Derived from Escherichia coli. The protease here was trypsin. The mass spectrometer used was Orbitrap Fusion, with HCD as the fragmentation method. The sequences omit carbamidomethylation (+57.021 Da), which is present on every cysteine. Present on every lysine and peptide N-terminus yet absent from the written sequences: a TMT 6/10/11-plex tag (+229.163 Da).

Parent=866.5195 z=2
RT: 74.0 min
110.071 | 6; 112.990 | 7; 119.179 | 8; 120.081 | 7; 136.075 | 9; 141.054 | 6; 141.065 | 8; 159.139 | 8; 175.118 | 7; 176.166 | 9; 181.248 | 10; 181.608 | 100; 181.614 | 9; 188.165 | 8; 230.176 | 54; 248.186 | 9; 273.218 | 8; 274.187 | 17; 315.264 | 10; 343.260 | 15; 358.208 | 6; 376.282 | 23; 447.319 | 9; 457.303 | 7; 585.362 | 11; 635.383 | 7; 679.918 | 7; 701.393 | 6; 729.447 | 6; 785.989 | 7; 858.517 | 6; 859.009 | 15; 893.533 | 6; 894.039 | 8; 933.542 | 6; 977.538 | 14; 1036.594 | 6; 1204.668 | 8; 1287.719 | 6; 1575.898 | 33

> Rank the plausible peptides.
INQLTGGLAGMAK (secure)

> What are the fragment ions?
315.264 = a1+, 343.260 = b1+, 376.282 = y1+, 447.319 = y2+, 457.303 = b2+, 585.362 = b3+, 635.383 = y4+, 933.542 = y8+

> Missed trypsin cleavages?
No site was missed.

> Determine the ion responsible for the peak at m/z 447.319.
The ion y2+ accounts for m/z 447.319: the last 2 residues (AK), charge 1+.

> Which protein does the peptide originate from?
Dihydrolipoyl dehydrogenase (lpdA, P0A9P2), residues 94 to 106.